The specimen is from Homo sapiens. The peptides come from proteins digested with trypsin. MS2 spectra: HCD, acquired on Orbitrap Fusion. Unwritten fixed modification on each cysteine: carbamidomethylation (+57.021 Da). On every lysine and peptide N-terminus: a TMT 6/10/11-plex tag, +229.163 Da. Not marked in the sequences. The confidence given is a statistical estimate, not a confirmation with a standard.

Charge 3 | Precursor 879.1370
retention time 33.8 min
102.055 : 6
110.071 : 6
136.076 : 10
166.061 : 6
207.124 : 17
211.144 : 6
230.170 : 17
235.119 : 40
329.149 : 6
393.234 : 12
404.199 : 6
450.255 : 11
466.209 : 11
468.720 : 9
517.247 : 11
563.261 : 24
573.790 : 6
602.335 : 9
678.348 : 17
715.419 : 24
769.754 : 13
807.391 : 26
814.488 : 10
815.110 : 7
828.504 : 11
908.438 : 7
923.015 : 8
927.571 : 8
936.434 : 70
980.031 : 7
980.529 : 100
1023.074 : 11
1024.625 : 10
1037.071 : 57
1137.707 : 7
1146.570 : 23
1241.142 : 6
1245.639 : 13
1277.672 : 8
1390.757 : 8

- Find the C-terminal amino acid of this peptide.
  Phenylalanine, written F.

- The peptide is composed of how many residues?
  18 residues long.

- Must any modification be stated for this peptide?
  No modifications to list.

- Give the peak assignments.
  y2+ 329.149
y3+ 466.209
y4+ 563.261
y8+ 1277.672
y9+ 1390.757
b1+ 393.234
b2+ 450.255
b4+ 678.348
b5+ 807.391
b6+ 936.434
b8+ 1146.570
b9+ 1245.639
b12++ 923.015
b13++ 980.529
b14++ 1037.071
a6+ 908.438
internal-PH-CO 207.124
internal-PL 211.144
internal-PH 235.119
internal-EKD 602.335
internal-IEKD 715.419
imm(E) 102.055
imm(H) 110.071
imm(Y) 136.076
cleaved tag 230.170

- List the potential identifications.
  YGPMEEPLVIEKDLPHYF
Match confidence: confident, 99%

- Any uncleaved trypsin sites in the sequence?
  The missed-cleavage count is 1, with no cut after K12.

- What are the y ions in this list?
  y2, y3, y4, y8 and y9.